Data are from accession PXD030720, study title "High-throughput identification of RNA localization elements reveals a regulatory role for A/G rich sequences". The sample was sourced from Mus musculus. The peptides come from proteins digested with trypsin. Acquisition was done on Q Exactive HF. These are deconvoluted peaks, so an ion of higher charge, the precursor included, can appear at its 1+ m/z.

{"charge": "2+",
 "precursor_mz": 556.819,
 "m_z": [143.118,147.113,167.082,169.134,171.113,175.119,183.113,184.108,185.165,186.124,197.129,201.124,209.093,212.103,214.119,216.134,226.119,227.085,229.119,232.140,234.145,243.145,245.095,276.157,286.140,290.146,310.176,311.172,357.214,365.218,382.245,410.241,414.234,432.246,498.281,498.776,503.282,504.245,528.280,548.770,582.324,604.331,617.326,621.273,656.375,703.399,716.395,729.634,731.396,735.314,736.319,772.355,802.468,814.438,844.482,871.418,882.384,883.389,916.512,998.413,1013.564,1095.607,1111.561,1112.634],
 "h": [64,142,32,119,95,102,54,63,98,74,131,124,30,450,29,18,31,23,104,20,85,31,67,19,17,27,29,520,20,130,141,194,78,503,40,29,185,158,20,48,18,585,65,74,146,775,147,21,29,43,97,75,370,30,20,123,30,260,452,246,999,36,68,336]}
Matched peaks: 147.113 [y1], 169.134 [a2], 183.113 [internal-VT-H2O], 184.108 [internal-PN-CO], 186.124 [internal-NV-CO], 197.129 [b2], 201.124 [internal-VT], 212.103 [internal-PN], 214.119 [internal-NV], 216.134 [y2-H2O], 234.145 [y2], 286.140 [internal-PTS], 311.172 [b3], 382.245 [a4], 410.241 [b4], 414.234 [y4-H2O], 432.246 [y4], 498.281 [y10-H2O(2+)], 498.776 [y10-NH3(2+)], 503.282 [y5], 582.324 [internal-PNVVTA], 604.331 [y6], 703.399 [y7], 802.468 [y8], 916.512 [y9], 1013.564 [y10], 1112.634 [parent]
Candidate: VPNVVTAPTSK
How sure: very strong, 99%
Chemical formula: C49H85N13O16
Intensity explained: 71%
Backbone bonds with an ion: 9 of 10
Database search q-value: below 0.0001
Organism: Mus musculus
Residues whose order the peaks leave open: P8-T9